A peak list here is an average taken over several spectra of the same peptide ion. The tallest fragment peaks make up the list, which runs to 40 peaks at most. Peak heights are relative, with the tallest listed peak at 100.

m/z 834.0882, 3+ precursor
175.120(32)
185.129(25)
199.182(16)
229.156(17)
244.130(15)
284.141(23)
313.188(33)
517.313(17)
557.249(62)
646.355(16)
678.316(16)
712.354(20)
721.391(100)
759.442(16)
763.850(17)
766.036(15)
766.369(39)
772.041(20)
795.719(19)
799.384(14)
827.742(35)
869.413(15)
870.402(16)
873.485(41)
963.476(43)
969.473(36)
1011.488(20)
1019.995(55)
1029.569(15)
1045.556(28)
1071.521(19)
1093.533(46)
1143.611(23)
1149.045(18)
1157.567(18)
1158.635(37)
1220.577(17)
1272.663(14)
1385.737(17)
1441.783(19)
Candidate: NIQLNGPTTDIIGEAPAMQDVFR
Conf.: uncertain
Labelled peaks: y1 at 175.12, y5-H2O at 646.36, y8 at 963.48, y11 at 1220.58

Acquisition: organism=Escherichia coli. Precursor fragmentation: HCD.